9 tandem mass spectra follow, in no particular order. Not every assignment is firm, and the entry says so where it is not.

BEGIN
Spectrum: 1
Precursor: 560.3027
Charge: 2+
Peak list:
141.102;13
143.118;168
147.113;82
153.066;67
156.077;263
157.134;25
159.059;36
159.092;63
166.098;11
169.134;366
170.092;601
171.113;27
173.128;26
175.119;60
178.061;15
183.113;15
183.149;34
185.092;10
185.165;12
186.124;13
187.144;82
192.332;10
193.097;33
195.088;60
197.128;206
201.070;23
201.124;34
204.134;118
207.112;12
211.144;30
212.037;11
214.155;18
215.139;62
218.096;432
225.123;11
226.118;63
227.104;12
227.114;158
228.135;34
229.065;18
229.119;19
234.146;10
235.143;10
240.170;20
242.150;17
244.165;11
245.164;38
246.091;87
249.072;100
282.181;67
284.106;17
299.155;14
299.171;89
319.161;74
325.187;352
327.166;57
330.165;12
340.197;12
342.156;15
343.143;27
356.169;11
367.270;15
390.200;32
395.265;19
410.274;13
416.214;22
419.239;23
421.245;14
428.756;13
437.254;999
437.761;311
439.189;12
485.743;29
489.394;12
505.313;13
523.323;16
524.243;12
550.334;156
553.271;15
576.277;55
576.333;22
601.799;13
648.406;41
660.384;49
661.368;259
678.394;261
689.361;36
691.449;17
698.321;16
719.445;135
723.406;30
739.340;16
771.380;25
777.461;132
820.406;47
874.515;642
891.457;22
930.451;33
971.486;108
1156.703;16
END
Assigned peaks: no assignments
Rank 1: none found

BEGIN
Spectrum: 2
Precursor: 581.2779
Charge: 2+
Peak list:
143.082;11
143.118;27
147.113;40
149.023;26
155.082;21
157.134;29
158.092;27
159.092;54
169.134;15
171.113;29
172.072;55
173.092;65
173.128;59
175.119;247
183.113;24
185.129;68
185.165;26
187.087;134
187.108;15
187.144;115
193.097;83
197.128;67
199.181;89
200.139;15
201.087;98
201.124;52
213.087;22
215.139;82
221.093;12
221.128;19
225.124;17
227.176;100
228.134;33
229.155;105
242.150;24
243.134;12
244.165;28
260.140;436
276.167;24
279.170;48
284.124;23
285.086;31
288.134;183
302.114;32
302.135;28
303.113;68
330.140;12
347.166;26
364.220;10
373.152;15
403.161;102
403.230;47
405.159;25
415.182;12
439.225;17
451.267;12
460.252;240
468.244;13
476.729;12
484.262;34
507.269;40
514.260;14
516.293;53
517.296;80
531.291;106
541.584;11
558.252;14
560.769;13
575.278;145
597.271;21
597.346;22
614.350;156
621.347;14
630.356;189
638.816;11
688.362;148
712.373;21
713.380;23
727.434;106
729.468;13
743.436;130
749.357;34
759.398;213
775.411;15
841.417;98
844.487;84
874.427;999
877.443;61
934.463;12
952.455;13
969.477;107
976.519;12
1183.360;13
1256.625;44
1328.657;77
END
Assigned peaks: no assignments
Rank 1: none found

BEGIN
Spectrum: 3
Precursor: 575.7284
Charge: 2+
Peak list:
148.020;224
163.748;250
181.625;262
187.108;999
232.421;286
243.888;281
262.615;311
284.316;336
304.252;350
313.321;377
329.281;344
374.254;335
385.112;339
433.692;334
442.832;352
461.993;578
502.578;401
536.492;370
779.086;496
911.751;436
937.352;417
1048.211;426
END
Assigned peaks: no assignments
Rank 1: unidentified

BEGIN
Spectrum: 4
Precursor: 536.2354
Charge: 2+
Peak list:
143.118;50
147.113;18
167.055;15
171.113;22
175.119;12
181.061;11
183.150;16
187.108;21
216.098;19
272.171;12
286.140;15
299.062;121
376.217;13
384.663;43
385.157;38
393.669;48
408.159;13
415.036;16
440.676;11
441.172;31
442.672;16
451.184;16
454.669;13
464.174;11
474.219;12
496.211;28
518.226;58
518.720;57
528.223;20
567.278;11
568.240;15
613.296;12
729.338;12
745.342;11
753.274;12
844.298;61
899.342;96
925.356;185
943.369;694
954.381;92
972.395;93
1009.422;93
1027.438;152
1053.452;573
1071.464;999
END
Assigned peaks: no assignments
Rank 1: no confident match

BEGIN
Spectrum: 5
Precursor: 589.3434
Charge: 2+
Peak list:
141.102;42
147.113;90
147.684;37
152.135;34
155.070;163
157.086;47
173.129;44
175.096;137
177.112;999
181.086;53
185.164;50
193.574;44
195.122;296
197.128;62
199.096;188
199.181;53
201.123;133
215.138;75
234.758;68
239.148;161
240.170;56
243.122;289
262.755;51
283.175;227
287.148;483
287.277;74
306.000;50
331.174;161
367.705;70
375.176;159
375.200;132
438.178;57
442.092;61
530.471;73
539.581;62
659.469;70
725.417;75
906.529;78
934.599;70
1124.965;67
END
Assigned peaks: no assignments
Rank 1: no reliable match

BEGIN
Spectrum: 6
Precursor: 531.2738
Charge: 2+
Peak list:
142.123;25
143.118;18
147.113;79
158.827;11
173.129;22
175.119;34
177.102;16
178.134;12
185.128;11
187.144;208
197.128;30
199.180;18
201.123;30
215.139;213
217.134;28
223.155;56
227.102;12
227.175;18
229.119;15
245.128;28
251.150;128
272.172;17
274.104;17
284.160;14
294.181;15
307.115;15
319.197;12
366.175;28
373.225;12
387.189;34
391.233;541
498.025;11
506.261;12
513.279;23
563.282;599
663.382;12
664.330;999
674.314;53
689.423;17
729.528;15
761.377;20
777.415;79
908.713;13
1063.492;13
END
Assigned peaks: no assignments
Rank 1: none found

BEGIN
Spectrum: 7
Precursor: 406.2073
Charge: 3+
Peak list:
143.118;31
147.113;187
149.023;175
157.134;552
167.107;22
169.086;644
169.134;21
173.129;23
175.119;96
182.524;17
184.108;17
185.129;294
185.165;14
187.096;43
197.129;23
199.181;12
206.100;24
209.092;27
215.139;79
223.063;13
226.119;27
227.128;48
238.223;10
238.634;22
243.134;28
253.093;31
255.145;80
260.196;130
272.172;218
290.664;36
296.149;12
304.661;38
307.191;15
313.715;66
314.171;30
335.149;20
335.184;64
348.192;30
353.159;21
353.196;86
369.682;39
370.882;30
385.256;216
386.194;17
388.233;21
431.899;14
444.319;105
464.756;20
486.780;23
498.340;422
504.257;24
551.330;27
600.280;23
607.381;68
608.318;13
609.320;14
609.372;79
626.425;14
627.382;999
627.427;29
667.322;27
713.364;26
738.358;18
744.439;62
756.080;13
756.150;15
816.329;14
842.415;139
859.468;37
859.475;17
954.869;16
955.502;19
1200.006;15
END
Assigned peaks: no assignments
Rank 1: no reliable match

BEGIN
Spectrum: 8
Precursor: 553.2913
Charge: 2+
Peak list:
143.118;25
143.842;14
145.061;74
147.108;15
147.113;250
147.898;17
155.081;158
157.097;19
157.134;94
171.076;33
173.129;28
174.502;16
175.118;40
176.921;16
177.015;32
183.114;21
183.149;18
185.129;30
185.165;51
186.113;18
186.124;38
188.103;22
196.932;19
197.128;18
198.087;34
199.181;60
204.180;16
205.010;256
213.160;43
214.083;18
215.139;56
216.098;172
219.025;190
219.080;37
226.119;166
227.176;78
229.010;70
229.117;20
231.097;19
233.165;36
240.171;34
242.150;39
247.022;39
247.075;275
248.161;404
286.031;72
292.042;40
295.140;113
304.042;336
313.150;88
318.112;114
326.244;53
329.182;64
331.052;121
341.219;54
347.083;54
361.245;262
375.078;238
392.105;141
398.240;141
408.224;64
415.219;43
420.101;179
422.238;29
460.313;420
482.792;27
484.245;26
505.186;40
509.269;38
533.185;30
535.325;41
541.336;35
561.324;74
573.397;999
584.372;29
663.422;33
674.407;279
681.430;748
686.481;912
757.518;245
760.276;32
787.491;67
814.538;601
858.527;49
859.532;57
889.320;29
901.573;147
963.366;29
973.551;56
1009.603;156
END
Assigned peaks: no assignments
Rank 1: no confident match

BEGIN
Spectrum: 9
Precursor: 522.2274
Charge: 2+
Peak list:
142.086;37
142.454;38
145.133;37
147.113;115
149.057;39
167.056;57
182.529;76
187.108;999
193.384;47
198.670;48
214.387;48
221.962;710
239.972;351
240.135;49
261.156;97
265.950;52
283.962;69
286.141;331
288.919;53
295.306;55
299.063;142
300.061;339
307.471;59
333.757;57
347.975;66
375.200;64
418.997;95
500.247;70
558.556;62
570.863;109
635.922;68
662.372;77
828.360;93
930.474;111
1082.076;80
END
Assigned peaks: no assignments
Rank 1: unassigned

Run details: Sample: Mus musculus. Proteins were digested with trypsin. Data were collected on Q Exactive HF. Fragment peaks have been charge-reduced to 1+ wherever their charge could be determined.